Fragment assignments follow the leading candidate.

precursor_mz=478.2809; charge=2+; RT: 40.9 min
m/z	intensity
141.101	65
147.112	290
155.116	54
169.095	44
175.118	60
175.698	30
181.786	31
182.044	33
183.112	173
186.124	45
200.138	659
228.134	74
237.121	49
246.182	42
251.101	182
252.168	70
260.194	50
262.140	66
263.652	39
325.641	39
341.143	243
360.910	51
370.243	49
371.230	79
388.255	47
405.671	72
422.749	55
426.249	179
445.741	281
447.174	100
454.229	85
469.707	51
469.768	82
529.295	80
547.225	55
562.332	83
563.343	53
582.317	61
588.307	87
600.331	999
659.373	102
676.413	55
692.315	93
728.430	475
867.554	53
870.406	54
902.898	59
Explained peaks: y1 at 147.112; a2 at 200.138; b2 at 228.134; y2 at 260.194; int(PDQ) at 341.143; y3-H2O at 370.243; y3-NH3 at 371.230; y3 at 388.255; int(PDQL) at 454.229; prec-NH3 2+ at 469.768; y5-H2O at 582.317; y5 at 600.331; y6 at 728.430
Peptide matches:
1) NIKPDQLK: fairly high
Modifications: none; Bonds covered: 5 of 7; Protein match: tRNA 2-selenouridine synthase (selU, Q6MK43); Location: 5-12; Neutral mass: 954.547 Da

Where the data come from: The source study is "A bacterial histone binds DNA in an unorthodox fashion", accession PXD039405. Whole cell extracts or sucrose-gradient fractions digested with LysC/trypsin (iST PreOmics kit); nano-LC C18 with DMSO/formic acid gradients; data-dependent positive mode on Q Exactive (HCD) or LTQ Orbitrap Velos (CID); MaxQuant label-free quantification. Sample details: organism: Bdellovibrio bacteriovorus; material: cells; extract: whole cell extract; method: Q Exactive, HCD, 120 min gradient. The peptides come from proteins digested with trypsin. Spectra were acquired by HCD fragmentation.